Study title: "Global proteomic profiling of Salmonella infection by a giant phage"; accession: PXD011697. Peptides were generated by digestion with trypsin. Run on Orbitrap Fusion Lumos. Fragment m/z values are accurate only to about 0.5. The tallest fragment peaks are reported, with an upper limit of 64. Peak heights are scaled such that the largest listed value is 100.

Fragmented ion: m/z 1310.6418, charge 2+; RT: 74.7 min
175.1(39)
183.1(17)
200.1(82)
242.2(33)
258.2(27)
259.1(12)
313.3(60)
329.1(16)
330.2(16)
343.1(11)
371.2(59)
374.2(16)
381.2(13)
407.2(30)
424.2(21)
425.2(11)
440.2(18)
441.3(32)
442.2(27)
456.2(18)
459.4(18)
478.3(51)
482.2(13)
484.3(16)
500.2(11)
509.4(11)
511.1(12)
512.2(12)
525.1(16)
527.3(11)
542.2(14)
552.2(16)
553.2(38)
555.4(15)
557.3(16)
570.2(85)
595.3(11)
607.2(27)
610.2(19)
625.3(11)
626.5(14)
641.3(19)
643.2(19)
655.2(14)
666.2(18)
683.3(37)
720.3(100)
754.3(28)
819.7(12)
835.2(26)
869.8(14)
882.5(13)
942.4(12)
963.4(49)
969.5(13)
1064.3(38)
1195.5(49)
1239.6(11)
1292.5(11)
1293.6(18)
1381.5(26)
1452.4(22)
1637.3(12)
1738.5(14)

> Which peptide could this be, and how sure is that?
- AQLQEIAQTK[+57.0215]AADMTGADIEAMTR 0.90

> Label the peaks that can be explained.
y1 at 175.1; y3 at 407.2; y4 at 478.3; y5 at 607.2; y6 at 720.3; y7 at 835.2; y9 at 963.4; y10 at 1064.3; y11 at 1195.5; y13 at 1381.5; y14 at 1452.4; y16++ at 869.8; y18++ at 969.5; b2 at 200.1; b3 at 313.3; b4 at 441.3; b5 at 570.2; b6 at 683.3; b7 at 754.3; b8 at 882.5; b11 at 1239.6; y2-H2O at 258.2; b2-NH3 at 183.1; b4-NH3 at 424.2; b5-H2O at 552.2; b5-NH3 at 553.2; b6-NH3 at 666.2; a5 at 542.2; a6 at 655.2; y12-H2O or b12-H2O at 1292.5; b12-NH3 or y12-NH3 at 1293.6